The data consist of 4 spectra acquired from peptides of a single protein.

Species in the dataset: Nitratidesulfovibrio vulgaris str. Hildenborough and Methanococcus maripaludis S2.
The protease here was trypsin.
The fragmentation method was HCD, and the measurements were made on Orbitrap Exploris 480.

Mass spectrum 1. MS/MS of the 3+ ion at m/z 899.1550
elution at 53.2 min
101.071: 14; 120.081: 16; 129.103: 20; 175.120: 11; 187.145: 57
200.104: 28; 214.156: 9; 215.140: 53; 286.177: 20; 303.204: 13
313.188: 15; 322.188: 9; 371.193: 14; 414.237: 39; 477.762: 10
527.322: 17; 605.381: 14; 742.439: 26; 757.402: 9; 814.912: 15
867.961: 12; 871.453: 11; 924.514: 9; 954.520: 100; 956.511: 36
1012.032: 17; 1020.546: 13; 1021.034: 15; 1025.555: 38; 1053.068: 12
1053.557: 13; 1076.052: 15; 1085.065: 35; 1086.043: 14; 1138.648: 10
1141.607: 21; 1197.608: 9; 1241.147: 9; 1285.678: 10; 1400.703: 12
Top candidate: TLAQIEQLGLDIDM(ox)LAPDHGLIFR, probability 0.90
Fragment matches: 101.071 imm(Q); 120.081 imm(F); 175.120 y1; 187.145 a2; 200.104 AQ internal; 215.140 b2; 286.177 b3; 313.188 LAQ internal; 322.188 y2; 371.193 QIE internal; 414.237 b4; 477.762 y8++; 527.322 b5; 605.381 y5; 742.439 y6; 757.402 y13++; 814.912 y14++; 871.453 y15++; 924.514 y17-CH4SO++; 954.520 b9; 956.511 y17++; 1012.032 y18-NH3++; 1020.546 y18++; 1025.555 y9; 1076.052 y19-H2O++; 1085.065 y19++; 1138.648 y10; 1141.607 y20++; 1241.147 y22++; 1285.678 y11; 1400.703 y12

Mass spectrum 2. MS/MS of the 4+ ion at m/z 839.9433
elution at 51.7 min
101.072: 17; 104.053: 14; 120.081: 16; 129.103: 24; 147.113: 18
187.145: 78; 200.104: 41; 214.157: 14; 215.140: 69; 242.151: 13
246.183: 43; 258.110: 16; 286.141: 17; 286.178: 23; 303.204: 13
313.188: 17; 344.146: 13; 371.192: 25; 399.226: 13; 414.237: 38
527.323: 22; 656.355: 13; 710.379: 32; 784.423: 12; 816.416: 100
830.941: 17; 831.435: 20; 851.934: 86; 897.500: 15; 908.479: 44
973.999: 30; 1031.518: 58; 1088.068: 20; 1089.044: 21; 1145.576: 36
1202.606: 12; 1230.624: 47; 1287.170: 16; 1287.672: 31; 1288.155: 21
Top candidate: TLAQIEQLGLDIDMLAPDHGLIFRGYDDVK, probability 0.99
Fragment matches: 101.072 imm(Q); 104.053 imm(M); 120.081 imm(F); 129.103 y1-H2O; 147.113 y1; 187.145 a2; 200.104 AQ internal; 214.157 QI-CO internal; 215.140 b2; 242.151 QI internal; 246.183 y2; 258.110 EQ internal; 286.141 GLD internal; 286.178 b3; 313.188 LAQ internal; 344.146 DID internal; 371.192 QIE internal; 399.226 LGLD internal; 414.237 b4; 527.323 b5; 710.379 y12++; 784.423 b7; 816.416 y14++; 851.934 y15++; 897.500 b8; 908.479 y16++; 973.999 y17++; 1031.518 y18++; 1088.068 y19++; 1145.576 y20++; 1230.624 y22++; 1287.170 y23++; 1287.672 y23++ isotope

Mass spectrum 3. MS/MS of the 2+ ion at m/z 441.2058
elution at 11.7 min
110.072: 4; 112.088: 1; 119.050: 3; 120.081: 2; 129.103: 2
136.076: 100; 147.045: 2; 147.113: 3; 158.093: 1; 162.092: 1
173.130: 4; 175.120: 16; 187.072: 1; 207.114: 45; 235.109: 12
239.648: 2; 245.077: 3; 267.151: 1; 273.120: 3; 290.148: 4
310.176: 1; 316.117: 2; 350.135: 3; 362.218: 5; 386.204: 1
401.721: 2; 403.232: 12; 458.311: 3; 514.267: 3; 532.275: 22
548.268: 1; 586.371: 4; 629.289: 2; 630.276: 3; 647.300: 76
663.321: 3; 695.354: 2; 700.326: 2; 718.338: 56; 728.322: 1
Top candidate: YADEIDR, probability 0.99
Fragment matches: 112.088 imm(R-NH3); 136.076 imm(Y); 158.093 y1-NH3; 175.120 y1; 187.072 AD internal; 207.114 a2; 235.109 b2; 245.077 DE internal; 273.120 y2-NH3; 290.148 y2; 316.117 ADE internal; 350.135 b3; 386.204 y3-NH3; 403.232 y3; 514.267 y4-H2O; 532.275 y4; 629.289 y5-H2O; 630.276 y5-NH3; 647.300 y5; 700.326 y6-H2O; 718.338 y6

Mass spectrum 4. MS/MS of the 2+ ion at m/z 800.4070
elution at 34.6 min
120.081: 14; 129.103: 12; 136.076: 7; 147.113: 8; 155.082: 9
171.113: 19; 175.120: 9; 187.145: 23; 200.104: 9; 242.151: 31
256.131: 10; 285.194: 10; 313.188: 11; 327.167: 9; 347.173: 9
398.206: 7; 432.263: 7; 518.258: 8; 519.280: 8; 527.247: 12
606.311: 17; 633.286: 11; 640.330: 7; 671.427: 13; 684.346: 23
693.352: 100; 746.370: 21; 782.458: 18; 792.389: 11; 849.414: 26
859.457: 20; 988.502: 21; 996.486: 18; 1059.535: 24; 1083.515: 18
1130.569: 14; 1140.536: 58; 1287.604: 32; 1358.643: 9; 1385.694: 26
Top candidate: IGAAFGSFGWSGESVK, probability 0.90
Fragment matches: 120.081 imm(F); 129.103 y1-H2O; 147.113 y1; 171.113 b2; 200.104 GAA internal; 242.151 b3; 285.194 a4; 313.188 b4; 347.173 GAAF internal; 519.280 y5; 606.311 y6; 792.389 y7; 849.414 y8; 996.486 y9; 1083.515 y10; 1140.536 y11; 1287.604 y12; 1358.643 y13

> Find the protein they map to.
Rubredoxin-oxygen oxidoreductase (roO, Q726B7, Nitratidesulfovibrio vulgaris).

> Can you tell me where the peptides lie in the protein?
YADEIDR (177-183), TLAQIEQLGLDIDMLAPDHGLIFR (208-231), TLAQIEQLGLDIDMLAPDHGLIFRGYDDVK (208-237), IGAAFGSFGWSGESVK (338-353).

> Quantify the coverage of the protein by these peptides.
13% coverage, from 53 of 402 residues.